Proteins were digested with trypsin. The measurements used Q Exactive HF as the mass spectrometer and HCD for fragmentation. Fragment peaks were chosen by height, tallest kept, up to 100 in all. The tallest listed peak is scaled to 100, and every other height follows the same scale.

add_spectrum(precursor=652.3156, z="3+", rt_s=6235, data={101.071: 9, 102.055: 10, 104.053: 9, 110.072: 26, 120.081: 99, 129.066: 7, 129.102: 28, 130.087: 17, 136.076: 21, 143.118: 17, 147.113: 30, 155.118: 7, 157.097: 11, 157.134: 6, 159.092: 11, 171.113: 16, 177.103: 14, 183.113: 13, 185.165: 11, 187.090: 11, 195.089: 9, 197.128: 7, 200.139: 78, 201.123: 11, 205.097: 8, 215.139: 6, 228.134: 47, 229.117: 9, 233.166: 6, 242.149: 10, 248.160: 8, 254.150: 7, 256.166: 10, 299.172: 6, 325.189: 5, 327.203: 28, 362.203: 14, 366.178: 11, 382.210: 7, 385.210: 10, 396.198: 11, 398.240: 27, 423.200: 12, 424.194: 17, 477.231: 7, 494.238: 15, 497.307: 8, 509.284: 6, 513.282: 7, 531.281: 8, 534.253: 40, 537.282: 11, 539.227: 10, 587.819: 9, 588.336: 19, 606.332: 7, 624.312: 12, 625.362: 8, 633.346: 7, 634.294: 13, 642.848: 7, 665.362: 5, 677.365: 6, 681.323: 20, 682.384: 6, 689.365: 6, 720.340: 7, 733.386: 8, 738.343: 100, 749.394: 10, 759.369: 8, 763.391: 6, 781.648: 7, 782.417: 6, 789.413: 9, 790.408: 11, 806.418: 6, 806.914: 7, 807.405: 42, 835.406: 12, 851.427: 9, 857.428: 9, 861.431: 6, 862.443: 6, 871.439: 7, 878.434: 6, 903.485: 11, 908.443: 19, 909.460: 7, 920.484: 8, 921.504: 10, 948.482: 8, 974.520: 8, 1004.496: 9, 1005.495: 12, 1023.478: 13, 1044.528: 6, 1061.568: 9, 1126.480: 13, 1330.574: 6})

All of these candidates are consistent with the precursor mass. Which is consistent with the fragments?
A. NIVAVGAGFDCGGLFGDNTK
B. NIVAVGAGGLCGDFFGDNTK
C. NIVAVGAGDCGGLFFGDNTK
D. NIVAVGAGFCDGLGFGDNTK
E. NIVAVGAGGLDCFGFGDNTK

Answer: D

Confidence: confident
Fragment ions:
  147.113 y1
  248.160 y2
  362.203 y3
  477.231 y4
  534.253 y5
  681.323 y6
  738.343 y7
  851.427 y8
  908.443 y9
  1023.478 y10
  1126.480 y11
  1330.574 y13
  228.134 b2
  327.203 b3
  398.240 b4
  497.307 b5
  625.362 b7
  682.384 b8
  129.102 y1-H2O
  130.087 y1-NH3
  665.362 b8-NH3
  200.139 a2
  101.071 internal-GA-CO
  129.066 internal-GA
  143.118 internal-VA-CO
  157.097 internal-VG
  171.113 internal-VA
  177.103 internal-GF-CO
  205.097 internal-GF
  299.172 internal-AVGA
  120.081 immonium F
Probably mixed in: LQEVLDYLTNSASLQMK, 3+, precursor 651.67. Ions: b2 242.149, y5 606.332, y6 677.365, b7 861.431, b8 974.520